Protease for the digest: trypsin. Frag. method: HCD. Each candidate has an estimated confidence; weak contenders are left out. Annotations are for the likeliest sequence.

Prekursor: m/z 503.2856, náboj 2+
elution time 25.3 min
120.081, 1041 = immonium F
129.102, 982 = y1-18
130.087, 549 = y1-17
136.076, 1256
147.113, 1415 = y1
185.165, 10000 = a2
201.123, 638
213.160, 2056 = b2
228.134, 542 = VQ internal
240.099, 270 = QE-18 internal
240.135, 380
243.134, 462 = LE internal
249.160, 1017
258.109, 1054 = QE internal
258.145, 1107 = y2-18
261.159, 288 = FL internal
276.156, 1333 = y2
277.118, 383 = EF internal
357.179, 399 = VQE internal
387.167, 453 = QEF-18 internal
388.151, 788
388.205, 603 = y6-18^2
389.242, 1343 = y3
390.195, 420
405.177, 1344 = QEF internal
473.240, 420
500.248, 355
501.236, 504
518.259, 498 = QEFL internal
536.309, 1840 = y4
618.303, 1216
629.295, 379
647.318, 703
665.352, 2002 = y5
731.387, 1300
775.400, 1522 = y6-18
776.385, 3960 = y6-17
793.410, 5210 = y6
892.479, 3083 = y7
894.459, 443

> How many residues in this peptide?
Residue count: 8.

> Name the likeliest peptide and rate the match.
1) IVQEFLEK (0.99)

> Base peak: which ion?
m/z 185.165 is assigned as a2, that is, the first 2 residues (IV), charge 1+, minus CO.